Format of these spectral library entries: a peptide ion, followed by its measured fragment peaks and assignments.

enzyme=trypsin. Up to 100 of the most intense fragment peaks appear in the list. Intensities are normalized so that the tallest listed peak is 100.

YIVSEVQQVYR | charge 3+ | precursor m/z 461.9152
84.0495 35
86.1001 25
86.1076 10
91.0601 7
101.0752 10
102.0615 10
115.0910 8
119.0531 6
129.1055 10
130.0974 9
136.0800 100 a1
147.1217 10
158.0994 7
159.1234 6
169.1035 8
173.1290 14
173.1396 9
174.1384 12
175.1213 29 y1
175.1355 10
182.1308 8
183.1141 13
183.1293 6
187.1172 7
189.0896 10
199.0785 10
200.1483 10
201.1334 6
206.0983 14
211.1175 9
213.1661 6
217.0837 20
217.1461 8
228.1342 8
228.1471 7
235.1493 7
239.1187 8
240.1015 15
245.1357 6
249.1620 83 a2
249.1771 15
257.1253 11
263.1441 6
276.1337 8
277.1531 40 b2
277.1684 7
277.1778 6
279.1371 10
285.1403 6
298.1428 27 internal VSE-H2O
303.1451 6
303.2196 6
311.1738 6
312.1648 9
314.2047 5
316.1565 16 internal VSE
321.1520 21 y2-NH3
321.1671 13
322.1796 6
331.1927 5
333.1966 8
338.1833 48 y2
338.2093 7
339.1666 7
346.1794 5
348.2315 5 a3
356.1987 7 internal VQQ
362.1410 7
376.2260 9 b3
380.1421 7
420.2198 8 y3-NH3
426.2084 6
429.2390 5 internal IVSE
437.2391 12
437.2581 14 y3
445.2483 5 b4-H2O
447.2188 6
476.2683 5
479.2126 6
530.2620 11
547.2960 9 y4-H2O
548.2725 17 y4-NH3
548.3140 10
565.2973 27 y4
565.3237 18
574.2842 4 b5-H2O
589.3449 9
592.2794 9 b5
659.3139 16
675.3449 5
676.3247 34
676.3485 24 y5-NH3
693.3713 13 y5
693.3884 8
694.3533 5
722.3835 5
792.4479 10 y6
921.4730 7 y7
1008.4896 9 y8
1008.5443 5
Match confidence: very strong, 99%